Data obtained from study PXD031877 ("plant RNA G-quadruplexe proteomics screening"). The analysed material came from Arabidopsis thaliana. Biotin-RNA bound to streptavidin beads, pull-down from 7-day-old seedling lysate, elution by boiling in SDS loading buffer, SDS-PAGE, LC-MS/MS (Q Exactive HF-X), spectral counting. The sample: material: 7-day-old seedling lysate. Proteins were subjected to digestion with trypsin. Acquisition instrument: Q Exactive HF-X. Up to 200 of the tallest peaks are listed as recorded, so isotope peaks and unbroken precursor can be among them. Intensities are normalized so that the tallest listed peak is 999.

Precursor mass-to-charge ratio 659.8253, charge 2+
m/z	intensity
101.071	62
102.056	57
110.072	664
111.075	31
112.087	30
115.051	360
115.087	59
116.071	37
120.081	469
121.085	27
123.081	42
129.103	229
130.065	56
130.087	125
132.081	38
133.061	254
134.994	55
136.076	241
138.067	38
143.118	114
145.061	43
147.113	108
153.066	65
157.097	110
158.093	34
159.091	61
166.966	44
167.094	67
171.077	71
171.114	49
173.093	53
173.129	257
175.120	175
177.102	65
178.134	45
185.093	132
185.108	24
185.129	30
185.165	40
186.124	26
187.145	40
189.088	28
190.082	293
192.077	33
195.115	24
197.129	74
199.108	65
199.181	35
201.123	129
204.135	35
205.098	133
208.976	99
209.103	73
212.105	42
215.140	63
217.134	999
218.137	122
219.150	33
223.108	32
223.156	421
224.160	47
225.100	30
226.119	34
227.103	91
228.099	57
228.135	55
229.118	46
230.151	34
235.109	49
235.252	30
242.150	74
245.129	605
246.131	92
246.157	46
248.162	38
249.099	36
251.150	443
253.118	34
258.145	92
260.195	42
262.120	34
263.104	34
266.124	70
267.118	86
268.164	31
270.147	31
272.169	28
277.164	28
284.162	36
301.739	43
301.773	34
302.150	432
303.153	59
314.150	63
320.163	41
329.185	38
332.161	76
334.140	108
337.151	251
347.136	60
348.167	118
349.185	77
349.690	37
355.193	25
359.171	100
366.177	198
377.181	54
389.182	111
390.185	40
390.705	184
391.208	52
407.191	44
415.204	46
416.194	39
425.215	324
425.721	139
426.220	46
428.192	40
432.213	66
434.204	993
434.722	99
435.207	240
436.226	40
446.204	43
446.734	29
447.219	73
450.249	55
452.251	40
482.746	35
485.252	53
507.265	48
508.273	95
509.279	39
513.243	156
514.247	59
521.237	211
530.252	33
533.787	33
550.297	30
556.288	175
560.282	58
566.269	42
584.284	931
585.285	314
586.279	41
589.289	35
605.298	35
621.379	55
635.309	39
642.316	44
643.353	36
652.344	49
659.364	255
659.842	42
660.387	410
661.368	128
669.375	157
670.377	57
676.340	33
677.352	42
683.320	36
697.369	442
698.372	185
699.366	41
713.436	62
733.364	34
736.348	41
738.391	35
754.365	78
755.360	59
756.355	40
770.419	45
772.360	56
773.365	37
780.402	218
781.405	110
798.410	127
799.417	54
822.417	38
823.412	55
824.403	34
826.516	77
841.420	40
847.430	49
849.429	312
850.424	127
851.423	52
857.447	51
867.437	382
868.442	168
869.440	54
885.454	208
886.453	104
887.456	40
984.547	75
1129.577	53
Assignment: HIDFALTSPFGGG
Reliability: secure, 99%
Other candidates: none in contention
Modifications: none
Calculated monoisotopic mass: 1317.6354 Da
Bonds covered: 10 of 12
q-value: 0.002
Protein: Small ribosomal subunit protein uS4z (RPS9B, Q9LXG1)
Residues: 157-169
Precursor neutral mass: 1317.636 Da
Specificity: one end was not made by the enzyme
Residues the ladder does not order: H1-I2
Peak annotations:
m/z 133.061: y2
m/z 190.082: y3
m/z 337.151: y4
m/z 434.204: y5
m/z 521.237: y6
m/z 251.150: b2
m/z 366.177: b3
m/z 513.243: b4
m/z 584.284: b5
m/z 697.369: b6
m/z 349.185: b6 2+
m/z 798.410: b7
m/z 885.454: b8
m/z 1129.577: b10
m/z 115.051: y2-H2O
m/z 348.167: b3-H2O
m/z 566.269: b5-H2O
m/z 780.402: b7-H2O
m/z 390.705: b7-H2O 2+
m/z 867.437: b8-H2O
m/z 482.746: b9-H2O 2+
m/z 556.288: b10-H2O 2+
m/z 223.156: a2
m/z 485.252: a4
m/z 669.375: a6
m/z 770.419: a7
m/z 857.447: a8
m/z 157.097: int(SP-CO)
m/z 171.077: int(TS-H2O)
m/z 177.102: int(FG-CO)
m/z 185.093: int(SP)
m/z 185.129: int(AL)
m/z 187.145: int(LT-CO)
m/z 189.088: int(TS)
m/z 197.129: int(LT-H2O)
m/z 201.123: int(ID-CO)
m/z 205.098: int(FG)
m/z 215.140: int(LT)
m/z 217.134: int(PF-CO)
m/z 229.118: int(ID)
m/z 235.109: int(DF-CO)
m/z 245.129: int(PF)
m/z 262.120: int(FGG)
m/z 263.104: int(DF)
m/z 302.150: int(PFG)
m/z 314.150: int(SPF-H2O)
m/z 332.161: int(SPF)
m/z 334.140: int(DFA)
m/z 359.171: int(PFGG)
m/z 389.182: int(SPFG)
m/z 110.072: imm. H
m/z 120.081: imm. F
m/z 111.075: imm. H M+1
m/z 121.085: imm. F M+1
m/z 218.137: int(PF-CO) M+1
m/z 224.160: a2 M+1
m/z 246.131: int(PF) M+1
m/z 303.153: int(PFG) M+1
m/z 349.690: b6 2+ M+1
m/z 390.185: int(SPFG) M+1
m/z 391.208: b7-H2O 2+ M+1
m/z 435.207: y5 M+1
m/z 514.247: b4 M+1
m/z 585.285: b5 M+1
m/z 670.377: a6 M+1
m/z 698.372: b6 M+1
m/z 781.405: b7-H2O M+1
m/z 799.417: b7 M+1
m/z 868.442: b8-H2O M+1
m/z 869.440: b8-H2O M+2
m/z 886.453: b8 M+1
m/z 887.456: b8 M+2